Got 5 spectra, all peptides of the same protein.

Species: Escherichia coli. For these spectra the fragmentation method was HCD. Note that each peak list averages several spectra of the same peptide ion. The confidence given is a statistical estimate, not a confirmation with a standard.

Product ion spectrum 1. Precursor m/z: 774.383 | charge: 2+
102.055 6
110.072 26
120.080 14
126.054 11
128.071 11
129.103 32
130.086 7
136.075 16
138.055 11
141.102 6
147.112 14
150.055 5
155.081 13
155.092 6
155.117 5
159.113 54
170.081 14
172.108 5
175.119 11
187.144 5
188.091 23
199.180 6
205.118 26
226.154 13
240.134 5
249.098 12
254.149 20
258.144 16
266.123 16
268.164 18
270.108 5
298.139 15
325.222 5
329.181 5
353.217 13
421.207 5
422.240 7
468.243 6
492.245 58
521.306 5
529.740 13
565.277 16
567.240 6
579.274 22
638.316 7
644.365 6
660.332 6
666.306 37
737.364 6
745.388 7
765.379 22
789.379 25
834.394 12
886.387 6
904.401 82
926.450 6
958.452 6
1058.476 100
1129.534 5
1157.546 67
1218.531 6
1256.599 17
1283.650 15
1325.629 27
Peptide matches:
- KEYAPAEDPGVVSVS, probability 0.99
Fragment ions: [(102.055, "immonium E"), (136.075, "immonium Y"), (155.081, "internal PG"), (205.118, "y2"), (240.134, "b2-H2O"), (254.149, "internal PGV"), (258.144, "b2"), (270.108, "internal DPG"), (298.139, "internal PAE"), (353.217, "internal PGVV"), (421.207, "b3"), (492.245, "b4"), (529.740, "b10^2+"), (567.240, "internal PAEDPG"), (579.274, "b11^2+"), (644.365, "y7"), (660.332, "b6"), (765.379, "precursor-H2O^2+"), (789.379, "b7"), (886.387, "b8-H2O"), (904.401, "b8"), (1058.476, "b10"), (1157.546, "b11"), (1256.599, "b12"), (1325.629, "b13-H2O")]

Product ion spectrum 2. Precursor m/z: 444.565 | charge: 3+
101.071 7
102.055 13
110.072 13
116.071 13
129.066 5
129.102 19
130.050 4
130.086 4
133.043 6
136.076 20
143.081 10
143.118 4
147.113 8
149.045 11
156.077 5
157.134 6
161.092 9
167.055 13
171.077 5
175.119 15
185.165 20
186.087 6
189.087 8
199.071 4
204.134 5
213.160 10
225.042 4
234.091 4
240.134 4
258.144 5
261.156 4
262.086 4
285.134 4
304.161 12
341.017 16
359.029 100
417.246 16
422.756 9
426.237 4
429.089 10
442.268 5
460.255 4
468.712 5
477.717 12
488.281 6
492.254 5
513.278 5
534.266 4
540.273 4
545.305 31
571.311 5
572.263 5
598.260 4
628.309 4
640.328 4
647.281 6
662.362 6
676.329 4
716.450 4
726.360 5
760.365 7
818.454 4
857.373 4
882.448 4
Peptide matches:
- KELAESEGAIER, probability 0.99
Fragment ions: [(102.055, "immonium E"), (175.119, "y1"), (240.134, "b2-H2O"), (258.144, "b2"), (304.161, "y2"), (417.246, "y3"), (442.268, "b4"), (488.281, "y4"), (545.305, "y5"), (571.311, "b5"), (640.328, "b6-H2O")]

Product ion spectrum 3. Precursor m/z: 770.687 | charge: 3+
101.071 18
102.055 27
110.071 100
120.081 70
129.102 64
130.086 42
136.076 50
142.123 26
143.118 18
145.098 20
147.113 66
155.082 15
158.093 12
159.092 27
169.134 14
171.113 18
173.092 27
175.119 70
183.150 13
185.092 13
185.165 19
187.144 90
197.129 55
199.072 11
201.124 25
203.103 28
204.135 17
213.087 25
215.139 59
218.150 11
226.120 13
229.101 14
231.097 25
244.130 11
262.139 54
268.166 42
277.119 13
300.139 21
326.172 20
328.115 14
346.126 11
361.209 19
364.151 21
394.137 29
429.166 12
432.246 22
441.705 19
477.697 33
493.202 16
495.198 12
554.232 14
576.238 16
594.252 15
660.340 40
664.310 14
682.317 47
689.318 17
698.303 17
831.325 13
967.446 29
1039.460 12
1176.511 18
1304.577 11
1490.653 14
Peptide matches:
- ITESEFLWQHNQDPMAVDK with a sodium ion in place of a proton (+21.982 Da); the site is not settled, probability 0.99
Fragment ions: [(101.071, "immonium Q"), (102.055, "immonium E"), (110.071, "immonium H"), (120.081, "immonium F"), (129.102, "y1-H2O"), (130.086, "y1-NH3"), (143.118, "internal AV-CO"), (147.113, "y1"), (159.092, "immonium W"), (171.113, "internal AV"), (187.144, "a2"), (197.129, "b2-H2O"), (203.103, "internal TE-CO"), (213.087, "internal TE-H2O"), (215.139, "b2"), (229.101, "internal PM"), (231.097, "internal TE"), (244.130, "y2-H2O"), (262.139, "y2"), (277.119, "internal EF"), (300.139, "internal PMA"), (326.172, "b3-H2O"), (328.115, "internal ESE-H2O"), (346.126, "internal ESE"), (361.209, "y3"), (364.151, "internal SEF"), (432.246, "y4"), (660.340, "y6"), (689.318, "b6-H2O"), (1039.460, "y9"), (1176.511, "y10"), (1304.577, "y11"), (1490.653, "y12")]

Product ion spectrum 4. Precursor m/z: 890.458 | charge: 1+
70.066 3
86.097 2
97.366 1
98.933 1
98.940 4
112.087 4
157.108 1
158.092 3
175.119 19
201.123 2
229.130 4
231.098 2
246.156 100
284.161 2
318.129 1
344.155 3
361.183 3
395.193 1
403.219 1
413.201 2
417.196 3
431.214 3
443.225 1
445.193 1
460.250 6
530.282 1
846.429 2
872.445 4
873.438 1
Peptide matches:
- ISTEVDAR, probability 0.99
Fragment ions: [(86.097, "immonium L/I"), (112.087, "immonium R-NH3"), (157.108, "y1-H2O"), (175.119, "y1"), (201.123, "b2"), (231.098, "internal TE"), (246.156, "y2"), (318.129, "internal STE"), (361.183, "y3"), (403.219, "a4"), (413.201, "b4-H2O"), (417.196, "internal STEV"), (431.214, "b4"), (443.225, "y4-NH3"), (445.193, "internal TEVD"), (460.250, "y4"), (530.282, "b5"), (872.445, "precursor-H2O"), (873.438, "precursor-NH3")]

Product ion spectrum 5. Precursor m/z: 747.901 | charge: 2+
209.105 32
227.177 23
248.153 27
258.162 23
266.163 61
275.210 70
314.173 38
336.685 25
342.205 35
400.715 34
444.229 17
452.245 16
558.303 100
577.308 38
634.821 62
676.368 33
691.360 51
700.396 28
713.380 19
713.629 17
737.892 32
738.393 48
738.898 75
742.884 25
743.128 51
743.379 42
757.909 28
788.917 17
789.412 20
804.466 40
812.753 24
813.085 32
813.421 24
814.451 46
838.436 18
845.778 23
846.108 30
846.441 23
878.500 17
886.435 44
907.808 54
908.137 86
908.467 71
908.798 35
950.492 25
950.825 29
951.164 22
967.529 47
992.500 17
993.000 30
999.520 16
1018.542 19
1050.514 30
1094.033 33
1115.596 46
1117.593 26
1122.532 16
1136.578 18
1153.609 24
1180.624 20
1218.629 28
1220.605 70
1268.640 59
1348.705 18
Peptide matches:
- ILDWYKANTDKK, probability 0.99
Fragment ions: [(227.177, "b2"), (275.210, "y2"), (342.205, "b3"), (577.308, "y9^2+"), (634.821, "y10^2+"), (676.368, "y6"), (738.898, "precursor-H2O^2+"), (804.466, "y7"), (967.529, "y8"), (1136.578, "y9-NH3"), (1153.609, "y9"), (1220.605, "b10"), (1268.640, "y10"), (1348.705, "b11")]

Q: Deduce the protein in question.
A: Transaldolase B (talB, P0A870).

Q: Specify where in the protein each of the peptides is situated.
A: ISTEVDAR (93-100), ILDWYKANTDKK (182-193), KEYAPAEDPGVVSVS (193-207), KELAESEGAIER (250-261), ITESEFLWQHNQDPMAVDK (276-294).

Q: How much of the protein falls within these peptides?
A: The covered part amounts to 65 of 317 residues (21%).